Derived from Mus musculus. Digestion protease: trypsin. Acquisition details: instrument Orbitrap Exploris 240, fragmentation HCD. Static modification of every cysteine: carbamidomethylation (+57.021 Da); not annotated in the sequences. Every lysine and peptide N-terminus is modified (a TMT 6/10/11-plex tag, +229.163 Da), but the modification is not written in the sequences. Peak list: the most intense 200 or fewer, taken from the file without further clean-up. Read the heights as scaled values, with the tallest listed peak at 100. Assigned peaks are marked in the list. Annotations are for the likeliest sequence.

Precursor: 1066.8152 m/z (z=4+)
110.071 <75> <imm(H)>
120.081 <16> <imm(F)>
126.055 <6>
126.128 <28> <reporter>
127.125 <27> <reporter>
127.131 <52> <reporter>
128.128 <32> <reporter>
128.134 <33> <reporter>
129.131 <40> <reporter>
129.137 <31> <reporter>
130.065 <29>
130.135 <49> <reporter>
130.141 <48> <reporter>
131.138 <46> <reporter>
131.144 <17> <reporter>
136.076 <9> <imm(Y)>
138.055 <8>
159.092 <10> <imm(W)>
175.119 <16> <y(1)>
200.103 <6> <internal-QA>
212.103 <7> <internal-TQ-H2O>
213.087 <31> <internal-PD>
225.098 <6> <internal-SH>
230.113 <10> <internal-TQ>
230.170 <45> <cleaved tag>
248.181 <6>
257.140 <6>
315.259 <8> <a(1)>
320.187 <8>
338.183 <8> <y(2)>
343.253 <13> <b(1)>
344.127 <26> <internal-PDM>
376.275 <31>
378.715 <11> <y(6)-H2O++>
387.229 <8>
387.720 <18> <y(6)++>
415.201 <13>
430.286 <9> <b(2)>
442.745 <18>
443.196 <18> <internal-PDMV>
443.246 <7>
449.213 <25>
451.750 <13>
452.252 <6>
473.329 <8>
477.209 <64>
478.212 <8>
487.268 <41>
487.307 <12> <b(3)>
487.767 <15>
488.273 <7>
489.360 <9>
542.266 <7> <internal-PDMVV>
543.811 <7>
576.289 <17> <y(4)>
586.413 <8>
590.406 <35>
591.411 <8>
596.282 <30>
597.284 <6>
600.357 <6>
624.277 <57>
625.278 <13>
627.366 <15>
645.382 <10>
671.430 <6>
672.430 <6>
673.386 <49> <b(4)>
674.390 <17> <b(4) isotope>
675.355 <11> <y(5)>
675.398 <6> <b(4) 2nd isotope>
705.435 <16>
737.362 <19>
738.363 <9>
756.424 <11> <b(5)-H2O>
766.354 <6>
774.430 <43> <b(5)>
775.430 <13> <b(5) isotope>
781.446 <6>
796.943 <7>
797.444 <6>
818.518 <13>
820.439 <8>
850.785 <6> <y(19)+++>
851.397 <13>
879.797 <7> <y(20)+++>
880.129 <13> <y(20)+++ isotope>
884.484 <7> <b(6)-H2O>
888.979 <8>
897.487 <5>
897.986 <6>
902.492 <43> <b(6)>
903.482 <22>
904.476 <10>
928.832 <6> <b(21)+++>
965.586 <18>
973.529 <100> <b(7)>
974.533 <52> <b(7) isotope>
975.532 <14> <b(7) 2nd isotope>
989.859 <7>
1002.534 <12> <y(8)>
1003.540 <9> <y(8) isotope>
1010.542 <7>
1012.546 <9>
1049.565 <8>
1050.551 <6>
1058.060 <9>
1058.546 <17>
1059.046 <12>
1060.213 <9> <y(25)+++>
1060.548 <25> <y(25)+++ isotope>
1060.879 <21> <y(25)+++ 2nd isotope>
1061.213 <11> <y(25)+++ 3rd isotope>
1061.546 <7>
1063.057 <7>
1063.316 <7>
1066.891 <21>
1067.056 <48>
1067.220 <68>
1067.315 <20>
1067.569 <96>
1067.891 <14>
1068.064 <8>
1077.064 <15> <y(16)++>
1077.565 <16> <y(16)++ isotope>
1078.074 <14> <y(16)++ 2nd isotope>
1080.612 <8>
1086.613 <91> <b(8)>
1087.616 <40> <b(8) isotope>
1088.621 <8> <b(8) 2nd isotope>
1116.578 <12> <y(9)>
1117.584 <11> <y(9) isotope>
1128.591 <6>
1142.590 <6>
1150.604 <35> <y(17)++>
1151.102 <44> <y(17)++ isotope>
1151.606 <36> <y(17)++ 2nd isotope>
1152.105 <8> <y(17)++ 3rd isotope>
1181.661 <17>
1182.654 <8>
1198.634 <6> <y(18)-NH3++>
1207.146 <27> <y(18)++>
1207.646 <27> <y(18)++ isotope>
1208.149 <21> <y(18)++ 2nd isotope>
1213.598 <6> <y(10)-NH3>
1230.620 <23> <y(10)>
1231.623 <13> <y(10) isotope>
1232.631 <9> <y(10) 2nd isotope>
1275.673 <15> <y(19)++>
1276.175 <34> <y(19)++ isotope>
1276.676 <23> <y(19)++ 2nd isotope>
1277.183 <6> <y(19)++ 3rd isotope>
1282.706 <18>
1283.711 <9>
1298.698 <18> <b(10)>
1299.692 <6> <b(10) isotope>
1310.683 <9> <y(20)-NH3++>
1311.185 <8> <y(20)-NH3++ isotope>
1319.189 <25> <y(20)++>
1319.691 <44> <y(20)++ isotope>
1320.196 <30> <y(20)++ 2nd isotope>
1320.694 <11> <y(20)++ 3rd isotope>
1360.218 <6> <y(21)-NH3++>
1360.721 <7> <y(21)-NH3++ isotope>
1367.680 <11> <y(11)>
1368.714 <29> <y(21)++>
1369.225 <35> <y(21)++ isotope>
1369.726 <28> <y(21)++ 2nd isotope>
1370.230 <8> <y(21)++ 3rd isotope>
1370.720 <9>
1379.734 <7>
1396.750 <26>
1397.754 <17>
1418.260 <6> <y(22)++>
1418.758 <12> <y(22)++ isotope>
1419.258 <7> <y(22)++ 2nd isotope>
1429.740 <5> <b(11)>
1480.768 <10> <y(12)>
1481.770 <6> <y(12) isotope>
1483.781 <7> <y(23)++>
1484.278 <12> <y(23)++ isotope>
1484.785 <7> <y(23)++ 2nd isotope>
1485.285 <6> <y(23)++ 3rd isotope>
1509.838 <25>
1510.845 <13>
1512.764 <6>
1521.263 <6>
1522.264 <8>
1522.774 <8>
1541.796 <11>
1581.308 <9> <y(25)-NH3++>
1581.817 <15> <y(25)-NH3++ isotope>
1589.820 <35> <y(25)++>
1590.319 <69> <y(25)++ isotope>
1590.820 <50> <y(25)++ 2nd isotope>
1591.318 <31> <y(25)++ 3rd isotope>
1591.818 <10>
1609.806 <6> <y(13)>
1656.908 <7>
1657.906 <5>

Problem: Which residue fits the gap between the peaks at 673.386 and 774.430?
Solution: A residue mass of 101.048, that of threonine (T), matches the observed gap of 101.044.

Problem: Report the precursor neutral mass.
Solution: 4263.232 Da, from (m/z − 1.00728) × 4.

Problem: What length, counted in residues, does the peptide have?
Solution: A total of 33 residues.

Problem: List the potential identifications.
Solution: {"ISGWTQALPDMVVSHLFGKEEIHNNVEVVHTYR": "99%"}

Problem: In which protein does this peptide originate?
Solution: Protein NDRG1 (Ndrg1, Q62433), residues 180 to 212.

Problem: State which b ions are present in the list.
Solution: b1, b2, b3, b4, b5, b6, b7, b8, b10, b11 and b21.

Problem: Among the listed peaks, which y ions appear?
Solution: y1, y2, y4, y5, y6, y8, y9, y10, y11, y12, y13, y16, y17, y18, y19, y20, y21, y22, y23 and y25.

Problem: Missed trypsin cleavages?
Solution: Number missed: 1, directly after K19.